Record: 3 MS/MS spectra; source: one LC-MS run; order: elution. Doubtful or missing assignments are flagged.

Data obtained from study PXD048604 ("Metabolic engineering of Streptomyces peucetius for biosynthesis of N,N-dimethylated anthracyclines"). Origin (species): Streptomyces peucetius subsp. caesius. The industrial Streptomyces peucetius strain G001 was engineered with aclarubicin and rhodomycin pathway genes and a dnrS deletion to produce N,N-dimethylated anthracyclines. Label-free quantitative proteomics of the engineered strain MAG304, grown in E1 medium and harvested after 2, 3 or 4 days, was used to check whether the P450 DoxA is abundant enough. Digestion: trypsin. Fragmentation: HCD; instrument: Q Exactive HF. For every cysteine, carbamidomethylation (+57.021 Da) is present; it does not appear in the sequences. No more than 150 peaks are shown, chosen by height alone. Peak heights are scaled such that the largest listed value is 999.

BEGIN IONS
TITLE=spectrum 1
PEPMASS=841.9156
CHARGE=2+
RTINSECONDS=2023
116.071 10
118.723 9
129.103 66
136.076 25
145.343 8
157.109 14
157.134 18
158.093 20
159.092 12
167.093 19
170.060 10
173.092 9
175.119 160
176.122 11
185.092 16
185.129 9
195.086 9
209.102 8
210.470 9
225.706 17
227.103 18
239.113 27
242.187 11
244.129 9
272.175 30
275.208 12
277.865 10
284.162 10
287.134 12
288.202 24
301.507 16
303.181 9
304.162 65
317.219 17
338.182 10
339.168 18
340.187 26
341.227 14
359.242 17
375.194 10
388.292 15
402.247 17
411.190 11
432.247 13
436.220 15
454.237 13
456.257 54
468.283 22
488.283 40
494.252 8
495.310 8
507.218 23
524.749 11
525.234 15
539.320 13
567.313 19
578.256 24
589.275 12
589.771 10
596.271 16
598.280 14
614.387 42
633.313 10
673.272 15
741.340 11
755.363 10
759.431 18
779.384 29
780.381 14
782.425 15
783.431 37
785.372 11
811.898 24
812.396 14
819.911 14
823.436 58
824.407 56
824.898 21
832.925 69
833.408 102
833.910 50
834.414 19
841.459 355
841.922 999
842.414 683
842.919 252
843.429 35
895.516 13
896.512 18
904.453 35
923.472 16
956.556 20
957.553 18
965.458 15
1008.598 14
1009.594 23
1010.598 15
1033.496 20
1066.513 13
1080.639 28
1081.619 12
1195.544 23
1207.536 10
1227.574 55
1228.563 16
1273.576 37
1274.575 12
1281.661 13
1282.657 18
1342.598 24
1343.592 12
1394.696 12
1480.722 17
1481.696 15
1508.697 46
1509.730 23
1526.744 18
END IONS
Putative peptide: unidentified
Observed mass: 1681.817 Da

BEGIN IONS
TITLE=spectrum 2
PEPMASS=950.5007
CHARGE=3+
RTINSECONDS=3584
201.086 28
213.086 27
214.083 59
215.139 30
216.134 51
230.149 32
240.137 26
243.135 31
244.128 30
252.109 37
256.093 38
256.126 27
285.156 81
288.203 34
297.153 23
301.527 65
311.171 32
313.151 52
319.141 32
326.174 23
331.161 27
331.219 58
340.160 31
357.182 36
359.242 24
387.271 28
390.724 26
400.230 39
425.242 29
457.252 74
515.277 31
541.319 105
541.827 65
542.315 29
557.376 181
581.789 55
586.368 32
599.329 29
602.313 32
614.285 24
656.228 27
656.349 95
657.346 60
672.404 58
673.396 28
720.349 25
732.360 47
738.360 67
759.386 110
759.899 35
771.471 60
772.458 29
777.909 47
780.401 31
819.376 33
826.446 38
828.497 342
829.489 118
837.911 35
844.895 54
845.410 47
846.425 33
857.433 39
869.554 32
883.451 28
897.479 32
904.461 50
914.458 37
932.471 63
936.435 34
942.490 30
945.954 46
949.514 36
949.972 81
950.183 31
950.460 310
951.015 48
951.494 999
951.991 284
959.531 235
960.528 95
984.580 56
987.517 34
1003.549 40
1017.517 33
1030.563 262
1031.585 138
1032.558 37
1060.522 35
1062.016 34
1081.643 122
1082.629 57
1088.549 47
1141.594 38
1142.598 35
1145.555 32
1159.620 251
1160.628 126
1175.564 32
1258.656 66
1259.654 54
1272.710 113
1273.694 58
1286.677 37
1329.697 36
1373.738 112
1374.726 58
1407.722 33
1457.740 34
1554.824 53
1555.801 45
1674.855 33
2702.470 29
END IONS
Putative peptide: GSSVSKGESLKDTAQTLEAMGVDAVVIR at M+1 (99%)
Bond coverage: 15 of 27
Species: Streptomyces peucetius
Observed mass: 2848.480 Da (M+1 peak)
What each peak is: internal EA = 201.086, b3-H2O = 214.083, internal TL = 215.139, internal SK = 216.134, internal LE = 243.135, internal KD = 244.128, y2 = 288.203, b4-H2O = 313.151, b4 = 331.161, y3 = 387.271, y5 = 557.376, y6 = 672.404, b8 = 732.360, b15++ = 738.360, y7 = 771.471, y15-H2O++ = 777.909, b9 = 819.376, y8 = 828.497, b10-H2O = 914.458, b10 = 932.471, y9-NH3 = 942.490, y9 = 959.531, y9 isotope = 960.528, y10 = 1030.563, y11-H2O = 1141.594, y11-H2O isotope = 1142.598, y11 = 1159.620, y11 isotope = 1160.628, y12 = 1272.710, y13 = 1373.738, b15-H2O = 1457.740, y15-H2O = 1554.824, y15-NH3 = 1555.801

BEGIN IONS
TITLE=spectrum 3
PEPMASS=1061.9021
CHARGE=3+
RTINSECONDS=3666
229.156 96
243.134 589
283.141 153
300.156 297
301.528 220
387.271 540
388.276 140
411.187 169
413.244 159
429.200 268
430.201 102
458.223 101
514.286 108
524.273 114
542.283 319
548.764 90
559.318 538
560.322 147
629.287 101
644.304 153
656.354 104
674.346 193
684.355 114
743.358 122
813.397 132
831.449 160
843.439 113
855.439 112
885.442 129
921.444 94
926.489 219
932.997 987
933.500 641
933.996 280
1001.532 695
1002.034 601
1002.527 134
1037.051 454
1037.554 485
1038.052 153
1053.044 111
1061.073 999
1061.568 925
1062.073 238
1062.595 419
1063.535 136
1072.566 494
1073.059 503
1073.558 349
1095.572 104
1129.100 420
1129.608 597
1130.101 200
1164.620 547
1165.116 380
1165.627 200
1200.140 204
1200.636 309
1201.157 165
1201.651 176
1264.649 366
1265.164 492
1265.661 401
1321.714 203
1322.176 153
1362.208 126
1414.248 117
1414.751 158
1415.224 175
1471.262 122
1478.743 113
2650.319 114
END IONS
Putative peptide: IELGEIEAALAAHPSVAQAAVVPDRDGDIVR at M+1 (99%)
Bond coverage: 16 of 30
Observed mass: 3182.684 Da (M+1 peak)
What each peak is: b2 = 243.134, internal ELG = 300.156, y3 = 387.271, y3 isotope = 388.276, b4 = 413.244, internal ELGE = 429.200, internal ELGE isotope = 430.201, a5 = 514.286, b5-H2O = 524.273, b5 = 542.283, y5 = 559.318, y5 isotope = 560.322, y12++ = 656.354, y6 = 674.346, b8 = 855.439, b9 = 926.489, y18++ = 932.997, y18++ isotope = 933.500, y18++ 2nd isotope = 933.996, y19++ = 1001.532, y19++ isotope = 1002.034, y19++ 2nd isotope = 1002.527, y20++ = 1037.051, y20++ isotope = 1037.554, y20++ 2nd isotope = 1038.052, precursor+++ = 1061.568, y21++ = 1072.566, y21++ isotope = 1073.059, y21++ 2nd isotope = 1073.558, y22++ = 1129.100, y22++ isotope = 1129.608, y22++ 2nd isotope = 1130.101, y23++ = 1164.620, y23++ isotope = 1165.116, y23++ 2nd isotope = 1165.627, y24++ = 1200.140, y24++ isotope = 1200.636, y25++ = 1264.649, y28++ = 1414.248, y28++ isotope = 1414.751